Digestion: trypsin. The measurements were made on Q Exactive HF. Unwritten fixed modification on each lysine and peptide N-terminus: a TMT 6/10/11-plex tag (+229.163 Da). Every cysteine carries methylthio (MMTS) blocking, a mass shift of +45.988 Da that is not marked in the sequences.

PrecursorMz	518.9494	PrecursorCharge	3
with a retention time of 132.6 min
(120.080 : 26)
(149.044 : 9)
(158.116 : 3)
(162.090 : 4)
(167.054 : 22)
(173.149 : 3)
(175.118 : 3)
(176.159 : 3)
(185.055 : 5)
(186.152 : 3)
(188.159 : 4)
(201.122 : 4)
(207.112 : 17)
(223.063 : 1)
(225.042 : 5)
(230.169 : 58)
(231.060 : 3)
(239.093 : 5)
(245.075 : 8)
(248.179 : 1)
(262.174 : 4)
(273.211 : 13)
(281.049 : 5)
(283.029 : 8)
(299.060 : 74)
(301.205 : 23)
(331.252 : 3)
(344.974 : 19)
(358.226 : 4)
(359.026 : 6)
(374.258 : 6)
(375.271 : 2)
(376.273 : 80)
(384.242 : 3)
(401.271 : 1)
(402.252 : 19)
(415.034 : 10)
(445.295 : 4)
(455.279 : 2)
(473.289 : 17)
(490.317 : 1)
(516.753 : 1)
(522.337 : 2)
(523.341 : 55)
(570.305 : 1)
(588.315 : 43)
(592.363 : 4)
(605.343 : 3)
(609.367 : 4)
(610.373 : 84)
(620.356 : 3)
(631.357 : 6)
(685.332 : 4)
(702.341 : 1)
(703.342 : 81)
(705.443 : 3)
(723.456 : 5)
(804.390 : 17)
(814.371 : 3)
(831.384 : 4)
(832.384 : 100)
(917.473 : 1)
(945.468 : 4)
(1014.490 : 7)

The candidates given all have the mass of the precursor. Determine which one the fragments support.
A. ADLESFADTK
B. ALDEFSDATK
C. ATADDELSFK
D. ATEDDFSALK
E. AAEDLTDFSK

Option: C; peptide: ATADDELSFK. Count the b and y ions that match: 3 for A, 2 for B, 12 for C, 3 for D and 4 for E.

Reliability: almost certain
Labelled peaks: 120.080 (imm(F)), 201.122 (internal LS), 230.169 (cleaved tag), 231.060 (internal DD), 245.075 (internal DE), 262.174 (y2++), 273.211 (a1), 301.205 (b1), 374.258 (a2), 376.273 (y1), 384.242 (b2-H2O), 402.252 (b2), 445.295 (a3), 455.279 (b3-H2O), 473.289 (b3), 523.341 (y2), 570.305 (b4-H2O), 588.315 (b4), 592.363 (y3-H2O), 610.373 (y3), 685.332 (b5-H2O), 703.342 (b5), 705.443 (y4-H2O), 723.456 (y4), 804.390 (a6), 814.371 (b6-H2O), 832.384 (b6), 917.473 (a7), 945.468 (b7), 1014.490 (b8-H2O)